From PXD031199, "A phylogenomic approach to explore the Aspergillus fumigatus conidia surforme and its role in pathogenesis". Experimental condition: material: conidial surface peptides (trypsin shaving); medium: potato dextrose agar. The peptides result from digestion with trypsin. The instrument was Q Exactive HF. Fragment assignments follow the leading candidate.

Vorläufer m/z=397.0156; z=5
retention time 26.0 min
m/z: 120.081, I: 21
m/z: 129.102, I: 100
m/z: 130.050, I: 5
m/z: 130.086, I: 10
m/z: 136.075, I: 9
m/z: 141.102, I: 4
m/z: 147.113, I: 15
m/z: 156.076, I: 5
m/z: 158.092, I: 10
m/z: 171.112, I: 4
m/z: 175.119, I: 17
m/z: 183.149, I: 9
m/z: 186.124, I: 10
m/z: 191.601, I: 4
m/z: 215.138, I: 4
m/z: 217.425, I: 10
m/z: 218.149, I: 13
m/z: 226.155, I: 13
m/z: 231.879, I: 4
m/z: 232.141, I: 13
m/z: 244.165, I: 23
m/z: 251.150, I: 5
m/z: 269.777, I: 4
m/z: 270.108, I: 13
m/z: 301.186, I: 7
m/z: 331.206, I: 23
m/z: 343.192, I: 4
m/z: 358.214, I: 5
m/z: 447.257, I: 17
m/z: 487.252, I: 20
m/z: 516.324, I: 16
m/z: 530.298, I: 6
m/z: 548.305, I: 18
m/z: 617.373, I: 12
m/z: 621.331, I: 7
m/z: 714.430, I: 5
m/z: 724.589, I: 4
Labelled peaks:
- 175.119: y1
- 232.141: y2
- 331.206: y3
- 516.324: y5
- 617.373: y6
- 714.430: y7
- 158.092: y1-NH3
- 487.252: internal KETQ
Potential peptides:
#1 KSGEELHKETQPTGKVGR: 90%
Mods: none | Mass error: +1.4 ppm | Intensity explained: 25% | Bond coverage: 6 of 17 | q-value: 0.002 | Observed mass: 1980.042 Da | Residues whose order the peaks leave open: K1-Q11, G14-K15